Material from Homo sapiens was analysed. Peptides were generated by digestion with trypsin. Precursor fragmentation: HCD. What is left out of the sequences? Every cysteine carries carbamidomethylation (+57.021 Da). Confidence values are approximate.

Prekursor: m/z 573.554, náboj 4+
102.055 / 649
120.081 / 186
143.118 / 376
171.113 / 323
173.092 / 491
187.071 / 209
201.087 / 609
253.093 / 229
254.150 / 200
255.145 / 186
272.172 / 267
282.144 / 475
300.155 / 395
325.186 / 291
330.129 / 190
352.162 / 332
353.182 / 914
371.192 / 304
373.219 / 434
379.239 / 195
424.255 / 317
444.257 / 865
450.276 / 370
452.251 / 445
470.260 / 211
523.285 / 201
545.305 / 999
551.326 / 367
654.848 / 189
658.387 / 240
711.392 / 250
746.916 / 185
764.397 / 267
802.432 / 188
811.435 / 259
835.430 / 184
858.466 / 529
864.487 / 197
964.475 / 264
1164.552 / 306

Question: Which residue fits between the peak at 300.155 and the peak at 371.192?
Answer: The spacing comes out at 71.037. That corresponds to alanine (A), residue mass 71.037.

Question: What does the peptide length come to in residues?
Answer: It has 22 residues.

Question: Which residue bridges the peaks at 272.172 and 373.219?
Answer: The distance between the peaks is 101.047, which fits the residue mass of threonine (T), 101.048.

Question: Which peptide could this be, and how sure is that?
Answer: EGLAVAEEALVDHVAELTATPR [firm, 99%]

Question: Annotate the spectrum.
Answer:
- 102.055: a1
- 143.118: internal-GL-28
- 171.113: internal-GL
- 173.092: internal-TA
- 187.071: b2
- 201.087: internal-AE
- 253.093: internal-DH
- 255.145: y2-17
- 272.172: y2
- 282.144: b3-18
- 300.155: b3
- 330.129: internal-AEE
- 352.162: internal-VDH
- 353.182: b4-18
- 371.192: b4
- 373.219: y3
- 444.257: y4
- 452.251: b5-18
- 470.260: b5
- 523.285: b6-18
- 545.305: y5
- 654.848: y12^2
- 658.387: y6
- 711.392: y13^2
- 746.916: y14^2
- 764.397: precursor^3
- 802.432: y15-18^2
- 811.435: y15^2
- 858.466: y8

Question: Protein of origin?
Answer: Unconventional myosin-Ig (MYO1G, B0I1T2), residues 298 to 319.

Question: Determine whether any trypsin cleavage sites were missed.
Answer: No site was missed.